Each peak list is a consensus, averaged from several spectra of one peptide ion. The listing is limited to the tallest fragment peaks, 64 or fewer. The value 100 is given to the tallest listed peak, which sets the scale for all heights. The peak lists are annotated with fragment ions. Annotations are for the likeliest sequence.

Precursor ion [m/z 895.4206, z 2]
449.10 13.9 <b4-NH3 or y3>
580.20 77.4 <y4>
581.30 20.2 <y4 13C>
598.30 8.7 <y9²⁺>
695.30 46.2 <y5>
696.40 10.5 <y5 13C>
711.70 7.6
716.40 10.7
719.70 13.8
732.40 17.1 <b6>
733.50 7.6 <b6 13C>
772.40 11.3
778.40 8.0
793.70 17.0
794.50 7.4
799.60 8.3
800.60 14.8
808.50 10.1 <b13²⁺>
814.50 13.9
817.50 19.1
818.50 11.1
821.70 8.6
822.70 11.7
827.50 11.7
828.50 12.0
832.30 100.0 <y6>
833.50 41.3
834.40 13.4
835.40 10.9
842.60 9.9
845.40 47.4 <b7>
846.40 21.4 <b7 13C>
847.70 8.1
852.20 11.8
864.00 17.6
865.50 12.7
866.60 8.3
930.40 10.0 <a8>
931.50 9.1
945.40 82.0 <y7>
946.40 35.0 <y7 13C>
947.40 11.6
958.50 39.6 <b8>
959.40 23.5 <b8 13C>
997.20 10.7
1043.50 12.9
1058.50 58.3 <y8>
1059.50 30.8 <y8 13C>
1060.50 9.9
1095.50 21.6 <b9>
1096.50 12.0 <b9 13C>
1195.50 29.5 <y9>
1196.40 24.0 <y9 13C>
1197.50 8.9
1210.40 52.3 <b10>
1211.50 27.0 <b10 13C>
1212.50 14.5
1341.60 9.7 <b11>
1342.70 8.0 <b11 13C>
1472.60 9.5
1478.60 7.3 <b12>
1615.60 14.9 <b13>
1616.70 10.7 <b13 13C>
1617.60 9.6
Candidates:
- FGFNEHLLHDMHHR [firm, 99%]
Modified residues: none
Theoretical neutral mass: 1788.8267 Da
Share of listed intensity explained: 68%
Cleavages seen: 9 of 13
Residues the ladder does not order: F1-E5

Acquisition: Source organism: Escherichia coli. Ion dissociation was performed by CID. Fragment masses are of low resolution, good to about 0.5 m/z.